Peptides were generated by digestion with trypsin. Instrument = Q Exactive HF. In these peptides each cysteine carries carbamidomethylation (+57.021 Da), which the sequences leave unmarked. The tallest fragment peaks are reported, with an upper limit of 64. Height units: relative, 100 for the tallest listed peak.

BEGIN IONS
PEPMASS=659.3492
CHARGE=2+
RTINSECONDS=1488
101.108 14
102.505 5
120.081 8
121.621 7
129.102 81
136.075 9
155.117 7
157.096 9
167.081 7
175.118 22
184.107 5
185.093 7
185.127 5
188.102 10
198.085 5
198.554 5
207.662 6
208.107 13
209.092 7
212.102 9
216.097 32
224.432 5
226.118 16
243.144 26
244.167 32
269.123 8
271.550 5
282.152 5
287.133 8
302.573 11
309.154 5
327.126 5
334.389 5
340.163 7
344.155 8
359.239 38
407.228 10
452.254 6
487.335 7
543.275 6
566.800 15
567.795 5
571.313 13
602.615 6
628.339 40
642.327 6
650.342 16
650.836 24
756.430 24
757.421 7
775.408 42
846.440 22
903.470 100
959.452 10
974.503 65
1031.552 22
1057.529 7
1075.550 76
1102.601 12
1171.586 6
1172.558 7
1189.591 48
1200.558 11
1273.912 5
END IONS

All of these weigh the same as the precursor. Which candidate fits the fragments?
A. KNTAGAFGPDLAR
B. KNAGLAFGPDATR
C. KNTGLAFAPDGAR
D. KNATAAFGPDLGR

It's A: KNTAGAFGPDLAR. Looking at matched b and y ions, we get 12 for A, 4 for B, 5 for C and 5 for D.

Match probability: 99%
Fragment annotation:
* 903.47 = y9
* 1075.55 = y11
* 974.50 = y10
* 1189.59 = y12
* 775.41 = y7
* 628.34 = y6
* 359.24 = y3
* 216.10 = int(NT)
* 243.14 = b2
* 650.84 = precursor-NH3^2
* 846.44 = y8
* 175.12 = y1
* 650.34 = precursor-H2O^2
* 226.12 = b2-NH3
* 101.11 = a1
* 571.31 = y5
* 188.10 = int(NT-CO)
* 959.45 = b10
* 269.12 = int(NTA-H2O)
* 287.13 = int(NTA)
* 120.08 = immonium F
* 344.16 = int(NTAG)
* 1057.53 = y11-H2O
* 1172.56 = y12-NH3
* 1171.59 = y12-H2O
* 198.09 = int(NT-H2O)
* 185.13 = int(LA)